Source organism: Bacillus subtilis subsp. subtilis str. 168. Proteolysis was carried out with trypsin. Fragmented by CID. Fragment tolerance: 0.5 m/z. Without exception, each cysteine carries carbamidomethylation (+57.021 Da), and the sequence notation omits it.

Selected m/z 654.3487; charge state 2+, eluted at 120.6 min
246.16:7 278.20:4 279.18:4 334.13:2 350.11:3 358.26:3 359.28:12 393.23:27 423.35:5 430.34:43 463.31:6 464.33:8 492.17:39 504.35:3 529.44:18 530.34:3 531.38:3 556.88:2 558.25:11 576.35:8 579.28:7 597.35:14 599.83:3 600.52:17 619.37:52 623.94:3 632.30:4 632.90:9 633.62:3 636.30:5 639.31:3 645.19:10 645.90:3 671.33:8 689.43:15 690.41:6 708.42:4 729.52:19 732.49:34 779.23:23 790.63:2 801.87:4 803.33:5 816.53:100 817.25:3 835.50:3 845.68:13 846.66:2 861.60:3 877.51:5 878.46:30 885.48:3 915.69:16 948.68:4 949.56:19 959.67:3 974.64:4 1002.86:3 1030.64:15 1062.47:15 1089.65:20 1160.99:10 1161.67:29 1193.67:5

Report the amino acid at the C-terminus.
Lysine, K.

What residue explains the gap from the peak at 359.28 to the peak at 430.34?
The distance between the peaks is 71.06, which fits the residue mass of alanine (A), 71.04.

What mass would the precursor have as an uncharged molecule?
1306.683 Da, from (m/z − 1.00728) × 2.

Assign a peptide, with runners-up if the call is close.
{"[Carbamyl]-AYDVSEAVALVK": "90%"}

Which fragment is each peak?
816.53 -> y8, 430.34 -> y4, 492.17 -> b4, 878.46 -> b8, 1161.67 -> b11, 393.23 -> b3, 729.52 -> y7, 949.56 -> b9, 529.44 -> y5, 600.52 -> y6, 915.69 -> y9, 1030.64 -> y10, 1062.47 -> b10, 597.35 -> y11 2+, 359.28 -> y3, 645.19 -> precursor-H2O 2+, 464.33 -> a4, 246.16 -> y2, 579.28 -> b5, 1193.67 -> y11, 278.20 -> b2, 708.42 -> b6, 530.34 -> y5 M+1

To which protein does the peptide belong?
Large ribosomal subunit protein uL1 (rplA, Q06797), residues 20 to 31.

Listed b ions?
b2, b3, b4, b5, b6, b8, b9, b10 and b11.

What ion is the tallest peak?
m/z 816.53 is y8: the last 8 residues (SEAVALVK), charge 1+.